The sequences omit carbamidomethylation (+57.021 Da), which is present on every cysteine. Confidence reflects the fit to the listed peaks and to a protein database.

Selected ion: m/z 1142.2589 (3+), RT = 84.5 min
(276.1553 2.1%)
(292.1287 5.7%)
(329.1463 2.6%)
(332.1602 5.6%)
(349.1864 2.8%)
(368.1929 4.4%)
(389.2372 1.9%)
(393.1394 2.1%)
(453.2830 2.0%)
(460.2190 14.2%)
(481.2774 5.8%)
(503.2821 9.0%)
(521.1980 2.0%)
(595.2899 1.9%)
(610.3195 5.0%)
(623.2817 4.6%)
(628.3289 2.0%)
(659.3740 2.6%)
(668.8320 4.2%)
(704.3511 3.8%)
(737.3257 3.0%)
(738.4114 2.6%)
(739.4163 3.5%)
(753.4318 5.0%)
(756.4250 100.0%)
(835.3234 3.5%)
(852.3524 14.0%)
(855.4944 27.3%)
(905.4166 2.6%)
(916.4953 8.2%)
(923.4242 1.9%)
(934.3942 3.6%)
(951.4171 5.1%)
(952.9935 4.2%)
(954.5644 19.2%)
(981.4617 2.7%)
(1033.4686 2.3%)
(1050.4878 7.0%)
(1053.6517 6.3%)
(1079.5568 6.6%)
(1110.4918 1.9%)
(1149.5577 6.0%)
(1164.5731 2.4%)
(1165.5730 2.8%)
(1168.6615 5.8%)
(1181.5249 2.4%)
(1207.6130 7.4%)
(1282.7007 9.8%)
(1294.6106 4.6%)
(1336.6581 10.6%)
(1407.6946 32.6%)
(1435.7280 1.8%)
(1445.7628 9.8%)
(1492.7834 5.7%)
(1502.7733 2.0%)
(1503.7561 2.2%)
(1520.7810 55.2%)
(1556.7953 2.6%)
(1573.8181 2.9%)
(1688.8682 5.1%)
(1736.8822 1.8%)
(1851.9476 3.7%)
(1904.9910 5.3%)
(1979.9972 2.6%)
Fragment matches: 756.4250 [y7] | 1520.7810 [b12] | 1407.6946 [b11] | 855.4944 [y8] | 954.5644 [y9] | 460.2190 [internal-PAYQ] | 1336.6581 [b10] | 1445.7628 [y13] | 1282.7007 [y12] | 503.2821 [y4] | 916.4953 [b7] | 1207.6130 [b9] | 1079.5568 [b8] | 481.2774 [internal-PGVNI] | 1168.6615 [y11] | 292.1287 [internal-YQ] | 1492.7834 [a12] | 332.1602 [internal-PAY] | 1904.9910 [y17] | 1688.8682 [b14] | 753.4318 [b6] | 610.3195 [internal-PGVNIE] | 623.2817 [internal-PAYQY] | 368.1929 [internal-PGVN] | 668.8320 [b10(2+)] | 952.9935 [y17(2+)] | 704.3511 [b11(2+)] | 1851.9476 [b15] | 737.3257 [internal-PAYQYN] | 1573.8181 [y14] | 659.3740 [y6] | 1556.7953 [y14-17] | 738.4114 [y7-18] | 329.1463 [internal-QEA] | 1979.9972 [b16] | 1503.7561 [b12-17] | 393.1394 [internal-YND] | 276.1553 [y2] | 1502.7733 [b12-18] | 521.1980 [internal-QYND] | 389.2372 [y3] | 1736.8822 [y15]
Proposed sequence: IIELFHYYQEALPAYQYNDVVVPGVNIEK
Probability correct: 99%
Other contenders: none in contention
Modifications: none; Elemental formula: C162H238N36O46; Calculated mass: 3423.7391 Da; Cleavages seen: 19 of 28; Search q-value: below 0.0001; Protein: Uncharacterized protein (A0A7M7G0T6); Location: 435-463; Organism: Nasonia vitripennis; Order not shown by the fragments: I1-H6, P13-A14, D19-V20, G24-V25, E28-K29

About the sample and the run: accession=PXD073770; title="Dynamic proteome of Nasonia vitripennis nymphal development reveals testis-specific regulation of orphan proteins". Sample species: Nasonia vitripennis. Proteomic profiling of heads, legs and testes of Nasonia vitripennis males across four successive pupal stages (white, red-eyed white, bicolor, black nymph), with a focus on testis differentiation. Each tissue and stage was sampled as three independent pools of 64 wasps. Peptides were produced with trypsin as the protease. These spectra were measured on Q Exactive HF.